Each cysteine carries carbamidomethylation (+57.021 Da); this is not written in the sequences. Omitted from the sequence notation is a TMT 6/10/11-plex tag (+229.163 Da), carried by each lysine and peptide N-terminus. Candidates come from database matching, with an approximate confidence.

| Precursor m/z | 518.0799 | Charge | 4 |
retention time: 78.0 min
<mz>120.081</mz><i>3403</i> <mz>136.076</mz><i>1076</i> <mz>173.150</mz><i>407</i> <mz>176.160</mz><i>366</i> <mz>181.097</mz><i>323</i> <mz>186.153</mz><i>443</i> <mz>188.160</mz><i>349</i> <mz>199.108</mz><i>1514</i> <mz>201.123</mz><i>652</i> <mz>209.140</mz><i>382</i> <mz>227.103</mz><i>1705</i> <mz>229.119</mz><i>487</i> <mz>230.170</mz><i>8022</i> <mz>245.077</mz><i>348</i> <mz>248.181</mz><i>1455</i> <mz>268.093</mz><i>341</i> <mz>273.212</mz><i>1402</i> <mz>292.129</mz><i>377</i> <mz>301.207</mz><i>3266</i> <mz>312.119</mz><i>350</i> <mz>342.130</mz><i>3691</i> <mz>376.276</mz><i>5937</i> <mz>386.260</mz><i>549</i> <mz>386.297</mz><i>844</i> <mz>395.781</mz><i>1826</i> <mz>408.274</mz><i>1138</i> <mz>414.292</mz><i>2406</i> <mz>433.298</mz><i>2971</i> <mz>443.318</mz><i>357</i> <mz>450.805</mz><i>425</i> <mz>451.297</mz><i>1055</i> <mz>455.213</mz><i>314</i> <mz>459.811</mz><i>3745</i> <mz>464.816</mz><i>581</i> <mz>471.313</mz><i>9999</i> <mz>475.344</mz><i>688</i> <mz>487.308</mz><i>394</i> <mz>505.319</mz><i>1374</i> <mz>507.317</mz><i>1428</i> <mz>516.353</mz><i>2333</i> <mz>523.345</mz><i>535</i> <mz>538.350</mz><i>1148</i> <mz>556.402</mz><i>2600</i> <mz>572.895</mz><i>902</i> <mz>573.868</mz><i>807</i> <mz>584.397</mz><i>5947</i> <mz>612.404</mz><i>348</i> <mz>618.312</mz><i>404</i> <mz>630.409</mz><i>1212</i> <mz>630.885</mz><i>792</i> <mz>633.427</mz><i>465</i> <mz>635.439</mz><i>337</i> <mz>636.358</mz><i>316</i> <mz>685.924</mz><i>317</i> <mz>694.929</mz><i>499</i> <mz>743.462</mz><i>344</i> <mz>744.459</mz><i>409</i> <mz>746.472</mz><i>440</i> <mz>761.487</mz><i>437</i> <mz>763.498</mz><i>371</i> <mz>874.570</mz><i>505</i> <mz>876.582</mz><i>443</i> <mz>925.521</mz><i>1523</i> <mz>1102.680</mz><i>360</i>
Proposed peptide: AIGLPEDLIQKGK
P(correct): 0.99
Mass error: +1.9 ppm | Bond coverage: 12 of 12 | Species: Mus musculus | Observed mass: 2068.290 Da
Assigned peaks:
| m/z | ion |
|---|---|
| 471.313 | b3 |
| 230.170 | whole tag |
| 584.397 | b4 |
| 376.276 | y1 |
| 459.811 | y4++ |
| 342.130 | internal PED |
| 301.207 | b1 |
| 433.298 | y2 |
| 556.402 | a4 |
| 414.292 | b2 |
| 516.353 | y5++ |
| 395.781 | y3++ |
| 227.103 | internal PE |
| 925.521 | b7 |
| 199.108 | internal PE-CO |
| 273.212 | a1 |
| 630.409 | y7++ |
| 451.297 | y4-NH3++ |
| 572.895 | y6++ |
| 386.297 | a2 |
| 201.123 | internal DL-CO |
| 694.929 | y8++ |
| 229.119 | internal DL |
| 443.318 | a3 |
| 245.077 | internal ED |
| 743.462 | y9++ |
| 685.924 | y8-H2O++ |
| 455.213 | internal LPED |

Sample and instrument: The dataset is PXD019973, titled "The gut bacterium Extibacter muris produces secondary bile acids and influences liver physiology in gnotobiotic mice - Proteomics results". The sample was obtained from Mus musculus. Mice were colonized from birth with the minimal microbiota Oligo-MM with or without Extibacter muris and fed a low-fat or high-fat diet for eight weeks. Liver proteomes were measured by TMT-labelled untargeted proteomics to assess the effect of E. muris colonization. Sample conditions: material: liver. The digest was prepared with trypsin. Instrument of acquisition: Q Exactive HF.